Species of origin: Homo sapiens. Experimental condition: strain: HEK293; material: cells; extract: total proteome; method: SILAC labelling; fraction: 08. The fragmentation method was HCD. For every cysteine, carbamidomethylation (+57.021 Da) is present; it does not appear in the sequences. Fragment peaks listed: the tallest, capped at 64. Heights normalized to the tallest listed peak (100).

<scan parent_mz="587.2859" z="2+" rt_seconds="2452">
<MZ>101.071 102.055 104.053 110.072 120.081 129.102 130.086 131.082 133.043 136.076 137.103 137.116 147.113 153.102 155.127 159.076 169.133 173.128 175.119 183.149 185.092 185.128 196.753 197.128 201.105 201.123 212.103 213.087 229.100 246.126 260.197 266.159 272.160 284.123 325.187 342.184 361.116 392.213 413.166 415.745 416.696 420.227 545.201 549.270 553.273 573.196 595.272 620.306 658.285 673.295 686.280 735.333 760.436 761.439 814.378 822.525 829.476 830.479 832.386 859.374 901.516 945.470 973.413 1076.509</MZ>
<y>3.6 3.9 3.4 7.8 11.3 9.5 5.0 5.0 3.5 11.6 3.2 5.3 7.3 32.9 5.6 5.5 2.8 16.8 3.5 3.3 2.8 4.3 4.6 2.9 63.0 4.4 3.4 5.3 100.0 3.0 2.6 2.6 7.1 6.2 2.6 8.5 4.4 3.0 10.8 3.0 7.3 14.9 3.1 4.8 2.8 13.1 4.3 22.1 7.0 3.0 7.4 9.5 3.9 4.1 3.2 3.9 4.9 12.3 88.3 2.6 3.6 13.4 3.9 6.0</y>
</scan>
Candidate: PMIPDAECLK - 99%
Chemical formula: C50H84N12O16S2; Theoretical neutral mass: 1172.5570 Da; Mass error: +0.2 ppm; Bond coverage: 9 of 9; Measured neutral mass: 1172.557 Da; Stretches of unproven order: none
Fragment assignments: 102.055 [immonium E], 104.053 [immonium M], 129.102 [y1-H2O], 130.086 [y1-NH3], 133.043 [immonium C(cam)], 147.113 [y1], 185.092 [internal PD-CO], 201.105 [a2], 213.087 [internal PD], 229.100 [b2], 260.197 [y2], 284.123 [internal PDA], 342.184 [b3], 361.116 [internal AEC], 413.166 [internal PDAE], 416.696 [y7²⁺], 420.227 [y3], 549.270 [y4], 573.196 [internal PDAEC], 620.306 [y5], 686.280 [internal PDAECL], 735.333 [y6], 814.378 [y7-H2O], 832.386 [y7], 945.470 [y8], 1076.509 [y9]